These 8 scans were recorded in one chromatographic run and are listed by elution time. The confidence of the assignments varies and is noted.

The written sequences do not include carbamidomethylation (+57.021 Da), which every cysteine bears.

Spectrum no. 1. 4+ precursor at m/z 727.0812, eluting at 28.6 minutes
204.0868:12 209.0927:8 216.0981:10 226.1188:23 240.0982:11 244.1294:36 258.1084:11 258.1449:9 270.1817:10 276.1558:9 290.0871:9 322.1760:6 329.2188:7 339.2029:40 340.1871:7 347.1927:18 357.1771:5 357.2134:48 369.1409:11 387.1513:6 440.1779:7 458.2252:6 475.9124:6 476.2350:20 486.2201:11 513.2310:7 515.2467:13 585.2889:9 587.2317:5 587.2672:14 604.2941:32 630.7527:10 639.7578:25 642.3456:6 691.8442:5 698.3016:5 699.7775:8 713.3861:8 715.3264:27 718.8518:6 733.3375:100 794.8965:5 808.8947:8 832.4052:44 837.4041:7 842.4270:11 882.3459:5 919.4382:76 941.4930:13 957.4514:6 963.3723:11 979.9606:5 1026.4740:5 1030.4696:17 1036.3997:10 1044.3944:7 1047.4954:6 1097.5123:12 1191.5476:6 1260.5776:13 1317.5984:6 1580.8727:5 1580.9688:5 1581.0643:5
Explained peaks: [(276.1558, "y2 +EK"), (347.1927, "y3 +A"), (476.2350, "y4 +E"), (604.2941, "y5 +Q"), (733.3375, "y6 +E"), (832.4052, "y7 +V"), (919.4382, "y8 +S"), (1047.4954, "y9 +Q"), (1191.5476, "y11 +GS"), (244.1294, "b2 +DK"), (357.2134, "b3 +L"), (642.3456, "b6 +PST"), (713.3861, "b7 +A"), (842.4270, "b8 +E"), (941.4930, "b9 +V"), (258.1449, "y2-H2O"), (458.2252, "y4-H2O"), (587.2672, "y5-NH3"), (715.3264, "y6-H2O"), (1030.4696, "y9-NH3"), (515.2467, "y9-H2O++"), (226.1188, "b2-H2O"), (339.2029, "b3-H2O"), (340.1871, "b3-NH3"), (691.8442, "b13-H3PO4++"), (808.8947, "b15-H3PO4++"), (837.4041, "b16-H3PO4++"), (329.2188, "a3"), (216.0981, "internal-SQ"), (240.0982, "internal-EQ-H2O"), (258.1084, "internal-EQ"), (357.1771, "internal-VEQ"), (369.1409, "internal-EQE-H2O"), (387.1513, "internal-EQE"), (486.2201, "internal-VEQE"), (585.2889, "internal-PSTAEV")]
Best candidate: DKLPSTAEVKEDS[Phospho]AYGSQSVEQEAEK (confident, 99%)
Share of listed intensity explained: 76%
Neutral mass: 2904.296 Da

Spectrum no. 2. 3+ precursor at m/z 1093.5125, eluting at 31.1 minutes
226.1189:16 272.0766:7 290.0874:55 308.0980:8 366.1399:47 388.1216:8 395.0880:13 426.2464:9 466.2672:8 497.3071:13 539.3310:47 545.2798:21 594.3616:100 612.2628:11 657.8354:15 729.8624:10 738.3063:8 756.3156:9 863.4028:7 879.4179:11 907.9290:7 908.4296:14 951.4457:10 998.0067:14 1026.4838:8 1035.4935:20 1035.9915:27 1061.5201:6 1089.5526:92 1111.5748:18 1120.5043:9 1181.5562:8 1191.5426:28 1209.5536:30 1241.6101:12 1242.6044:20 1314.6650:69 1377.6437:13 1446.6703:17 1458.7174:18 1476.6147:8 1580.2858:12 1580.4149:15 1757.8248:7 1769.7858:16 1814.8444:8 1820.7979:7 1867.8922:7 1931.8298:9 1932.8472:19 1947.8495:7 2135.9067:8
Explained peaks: [(497.3071, "y5"), (594.3616, "y6 +P"), (1089.5526, "y10"), (545.2798, "y10++"), (1314.6650, "y12 +PQ"), (657.8354, "y12++"), (1458.7174, "y14 +GS"), (729.8624, "y14++"), (1757.8248, "y17 +PSD"), (879.4179, "y17++"), (1814.8444, "y18 +G"), (907.9290, "y18++"), (951.4457, "y19++ +S"), (1035.4935, "y21++ +PA"), (863.4028, "b7"), (1209.5536, "b11"), (1377.6437, "b13 +PA"), (1820.7979, "b18"), (1026.4838, "y21-H2O++"), (426.2464, "b4-H3PO4"), (539.3310, "b5-H3PO4"), (1120.5043, "b10-H2O"), (1111.5748, "b11-H3PO4"), (1191.5426, "b11-H2O"), (1446.6703, "b14-H2O"), (1947.8495, "b20-NH3"), (1181.5562, "a11"), (226.1189, "internal-PQ"), (908.4296, "y18++ M+1"), (1035.9915, "y21++ M+1")]
Best candidate: SLRS[Phospho]LPESTSAPASGPSDGSPQPCTHPPGPVK (likely, 80%) / S[Phospho]LRSLPESTSAPASGPSDGSPQPCTHPPGPVK (unlikely, 10%)
The fragments leave the site open.
Neutral mass: 3277.516 Da

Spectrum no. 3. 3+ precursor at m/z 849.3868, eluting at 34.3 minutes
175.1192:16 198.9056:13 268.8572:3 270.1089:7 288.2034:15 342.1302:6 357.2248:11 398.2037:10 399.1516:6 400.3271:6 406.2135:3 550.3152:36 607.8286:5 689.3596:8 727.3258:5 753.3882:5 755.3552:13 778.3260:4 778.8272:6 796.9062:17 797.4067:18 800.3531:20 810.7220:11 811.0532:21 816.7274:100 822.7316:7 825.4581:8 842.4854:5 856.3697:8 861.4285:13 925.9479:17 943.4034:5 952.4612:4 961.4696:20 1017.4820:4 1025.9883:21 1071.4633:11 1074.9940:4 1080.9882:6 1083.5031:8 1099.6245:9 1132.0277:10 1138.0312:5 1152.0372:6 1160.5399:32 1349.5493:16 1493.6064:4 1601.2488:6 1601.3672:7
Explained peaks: [(175.1192, "y1 +R"), (288.2034, "y2 +L"), (406.2135, "y6++"), (398.2037, "b4"), (727.3258, "b7 +EAE"), (856.3697, "b8 +E"), (943.4034, "b9 +S"), (1071.4633, "b10 +Q"), (1349.5493, "b12 +YD"), (1493.6064, "b14 +SG"), (357.2248, "y3-H3PO4"), (842.4854, "y7-H3PO4"), (1099.6245, "y10-H3PO4"), (550.3152, "y10-H3PO4++"), (607.8286, "y11-H3PO4++"), (689.3596, "y12-H3PO4++"), (753.3882, "y13-H3PO4++"), (796.9062, "y14-H3PO4++"), (861.4285, "y15-H3PO4++"), (925.9479, "y16-H3PO4++"), (961.4696, "y17-H3PO4++"), (1025.9883, "y18-H3PO4++"), (1083.5031, "y19-H3PO4++"), (1132.0277, "y20-H3PO4++"), (1160.5399, "y21-H3PO4++"), (1080.9882, "b20-H3PO4++"), (816.7274, "precursor-H3PO4+++"), (270.1089, "internal-GPD"), (342.1302, "internal-PDE"), (399.1516, "internal-GPDE"), (797.4067, "y14-H3PO4++ M+1")]
Best candidate: KGPDEAEESQYDSGIESLRS[Phospho]LR (possible, 60%) / KGPDEAEESQYDSGIES[Phospho]LRSLR (unlikely, 35%)
The fragments leave the site open.
Neutral mass: 2545.139 Da

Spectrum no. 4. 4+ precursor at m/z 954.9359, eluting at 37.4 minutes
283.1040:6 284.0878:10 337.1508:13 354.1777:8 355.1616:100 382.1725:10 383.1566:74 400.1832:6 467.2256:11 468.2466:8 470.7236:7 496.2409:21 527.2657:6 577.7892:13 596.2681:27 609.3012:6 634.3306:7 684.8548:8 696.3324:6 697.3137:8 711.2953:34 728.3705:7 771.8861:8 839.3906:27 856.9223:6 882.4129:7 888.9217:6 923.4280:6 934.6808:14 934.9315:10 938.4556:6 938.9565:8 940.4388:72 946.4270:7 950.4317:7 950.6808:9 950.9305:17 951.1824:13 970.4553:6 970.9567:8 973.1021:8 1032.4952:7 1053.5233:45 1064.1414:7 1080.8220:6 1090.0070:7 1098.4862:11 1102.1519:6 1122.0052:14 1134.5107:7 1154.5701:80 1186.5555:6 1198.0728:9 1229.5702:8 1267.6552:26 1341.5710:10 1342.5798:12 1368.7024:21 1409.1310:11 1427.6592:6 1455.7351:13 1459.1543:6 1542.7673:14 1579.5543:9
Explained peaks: none made
Best candidate: not identified
Neutral mass: 3815.714 Da

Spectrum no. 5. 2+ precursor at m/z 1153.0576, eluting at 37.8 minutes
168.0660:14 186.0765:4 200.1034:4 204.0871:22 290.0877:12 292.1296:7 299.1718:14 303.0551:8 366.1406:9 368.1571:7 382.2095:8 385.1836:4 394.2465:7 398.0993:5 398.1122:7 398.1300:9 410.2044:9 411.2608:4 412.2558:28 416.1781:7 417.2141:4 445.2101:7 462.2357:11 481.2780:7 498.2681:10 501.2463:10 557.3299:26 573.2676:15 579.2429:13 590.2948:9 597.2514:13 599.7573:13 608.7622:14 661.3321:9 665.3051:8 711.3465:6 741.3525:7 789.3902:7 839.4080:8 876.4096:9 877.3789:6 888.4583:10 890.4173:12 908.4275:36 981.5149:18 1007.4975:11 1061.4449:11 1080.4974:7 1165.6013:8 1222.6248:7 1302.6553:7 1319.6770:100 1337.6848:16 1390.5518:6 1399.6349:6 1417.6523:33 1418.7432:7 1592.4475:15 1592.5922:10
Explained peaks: [(412.2558, "y4"), (1417.6523, "y13"), (200.1034, "b2 +AQ"), (385.1836, "b4 +QG"), (498.2681, "b5 +L"), (661.3321, "b6 +Y"), (789.3902, "b7 +Q"), (888.4583, "b8 +V"), (394.2465, "y4-H2O"), (481.2780, "y5-H3PO4"), (981.5149, "y9-H3PO4"), (1165.6013, "y11-H3PO4"), (1222.6248, "y12-H3PO4"), (1319.6770, "y13-H3PO4"), (1399.6349, "y13-H2O"), (1418.7432, "y14-H3PO4"), (368.1571, "b4-NH3"), (299.1718, "internal-QGL"), (382.2095, "internal-QVPG"), (410.2044, "internal-PSPQ"), (462.2357, "internal-QGLY"), (501.2463, "internal-PQFQ")]
Best candidate: AQQGLYQVPGPSPQFQS[Phospho]PPAK (confident, 99%)
Share of listed intensity explained: 45%
Neutral mass: 2304.101 Da

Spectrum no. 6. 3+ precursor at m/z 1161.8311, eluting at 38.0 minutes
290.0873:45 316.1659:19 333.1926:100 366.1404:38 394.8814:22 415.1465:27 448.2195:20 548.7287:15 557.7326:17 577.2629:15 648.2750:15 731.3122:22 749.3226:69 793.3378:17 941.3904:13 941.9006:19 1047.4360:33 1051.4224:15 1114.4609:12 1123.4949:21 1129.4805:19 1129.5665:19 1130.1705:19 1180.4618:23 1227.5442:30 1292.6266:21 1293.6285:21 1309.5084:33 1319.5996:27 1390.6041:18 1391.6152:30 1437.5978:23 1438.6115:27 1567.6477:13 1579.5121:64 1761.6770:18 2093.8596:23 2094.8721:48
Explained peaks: [(333.1926, "y2 +WK"), (448.2195, "y3 +D"), (577.2629, "y4 +E"), (793.3378, "y6 +SE"), (1051.4224, "y8 +EE"), (1180.4618, "y9 +E"), (1309.5084, "y10 +E"), (1437.5978, "y11 +K"), (941.3904, "y15++"), (2093.8596, "y17 +PD"), (1047.4360, "y17++"), (1114.4609, "b10"), (557.7326, "b10++"), (1227.5442, "b11 +L"), (1390.6041, "b12 +Y"), (316.1659, "y2-NH3"), (648.2750, "b6-H3PO4"), (749.3226, "b7-H3PO4"), (415.1465, "b7-H2O++"), (548.7287, "b10-H2O++"), (1129.5665, "b11-H3PO4"), (1292.6266, "b12-H3PO4"), (941.9006, "y15++ M+1"), (1293.6285, "b12-H3PO4 M+1"), (1391.6152, "b12 M+1"), (1438.6115, "y11 M+1"), (2094.8721, "y17 M+1")]
Best candidate: T[Phospho]PDTNHTPVALYPDSDLEKEEEESEEDWK (likely, 75%) / TPDTNHT[Phospho]PVALYPDSDLEKEEEESEEDWK (unlikely, 10%) / TPDT[Phospho]NHTPVALYPDSDLEKEEEESEEDWK (unlikely, 10%)
The fragments leave the site open.
Neutral mass: 3482.471 Da

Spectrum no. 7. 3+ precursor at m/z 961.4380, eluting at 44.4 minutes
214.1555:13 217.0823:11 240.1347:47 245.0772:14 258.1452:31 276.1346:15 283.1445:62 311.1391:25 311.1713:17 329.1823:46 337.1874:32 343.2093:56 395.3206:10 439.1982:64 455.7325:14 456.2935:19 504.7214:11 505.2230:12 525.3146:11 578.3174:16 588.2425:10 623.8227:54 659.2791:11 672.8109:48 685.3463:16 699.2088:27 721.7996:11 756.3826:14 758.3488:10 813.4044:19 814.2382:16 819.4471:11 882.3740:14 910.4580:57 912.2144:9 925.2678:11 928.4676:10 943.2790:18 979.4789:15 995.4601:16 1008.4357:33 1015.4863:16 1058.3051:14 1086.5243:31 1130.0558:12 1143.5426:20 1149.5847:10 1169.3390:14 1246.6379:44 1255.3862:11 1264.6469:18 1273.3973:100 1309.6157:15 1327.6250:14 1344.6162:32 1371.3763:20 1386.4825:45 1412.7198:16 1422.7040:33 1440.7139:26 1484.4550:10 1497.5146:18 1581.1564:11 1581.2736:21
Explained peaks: [(343.2093, "y3 +PAR"), (456.2935, "y4 +L"), (1008.4357, "y9"), (504.7214, "y9++"), (721.7996, "y13++"), (258.1452, "b3 +ASV"), (329.1823, "b4 +A"), (1015.4863, "b10"), (1086.5243, "b11 +A"), (1143.5426, "b12 +G"), (1327.6250, "b14 +PS"), (1440.7139, "b15 +L"), (525.3146, "y5-H3PO4"), (685.3463, "y6-H3PO4"), (756.3826, "y7-H3PO4"), (813.4044, "y8-H3PO4"), (910.4580, "y9-H3PO4"), (455.7325, "y9-H3PO4++"), (1344.6162, "y13-H3PO4"), (672.8109, "y13-H3PO4++"), (240.1347, "b3-H2O"), (311.1713, "b4-H2O"), (1309.6157, "b14-H2O"), (1422.7040, "b15-H2O"), (1412.7198, "a15"), (505.2230, "y9++ M+1")]
Best candidate: ASVAVSSFEHAGPSLPGLS[Phospho]PGACS[Phospho]LPAR (confident, 99%)
Share of listed intensity explained: 44%
Neutral mass: 2881.292 Da

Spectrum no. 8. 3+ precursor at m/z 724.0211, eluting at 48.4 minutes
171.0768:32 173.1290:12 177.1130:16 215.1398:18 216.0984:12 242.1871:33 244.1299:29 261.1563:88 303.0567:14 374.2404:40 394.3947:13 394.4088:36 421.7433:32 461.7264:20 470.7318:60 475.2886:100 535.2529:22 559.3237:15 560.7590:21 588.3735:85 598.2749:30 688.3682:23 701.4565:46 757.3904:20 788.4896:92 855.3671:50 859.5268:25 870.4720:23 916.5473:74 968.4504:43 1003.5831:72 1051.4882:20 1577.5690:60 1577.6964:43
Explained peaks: [(261.1563, "y2 +NK"), (374.2404, "y3 +L"), (475.2886, "y4 +T"), (588.3735, "y5 +L"), (701.4565, "y6 +L"), (788.4896, "y7 +S"), (859.5268, "y8 +A"), (916.5473, "y9 +G"), (1003.5831, "y10 +S"), (242.1871, "b2 +KL"), (244.1299, "y2-NH3"), (559.3237, "b5-H3PO4"), (688.3682, "b6-H3PO4"), (855.3671, "b7-H3PO4"), (968.4504, "b8-H3PO4"), (535.2529, "b9-H3PO4++"), (215.1398, "internal-LT"), (216.0984, "internal-SGA")]
Best candidate: KLS[Phospho]FTES[Phospho]LTSGASLLTLNK (likely, 65%) / KLSFT[Phospho]ES[Phospho]LTSGASLLTLNK (unlikely, 30%)
The fragments leave the site open.
Neutral mass: 2169.041 Da

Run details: The sample originates from Homo sapiens. Conditions of this sample: strain: U2OS; material: cells; genotype: stable HA-RelA expression; treatment: etoposide; dose: 50 µM; time: 120 min; medium: DMEM with 10% FBS; extract: anti-HA RelA immunoprecipitation, TiO2 phosphopeptide enrichment. The proteins had been digested by trypsin. Precursors were fragmented using HCD; instrument: Q Exactive HF.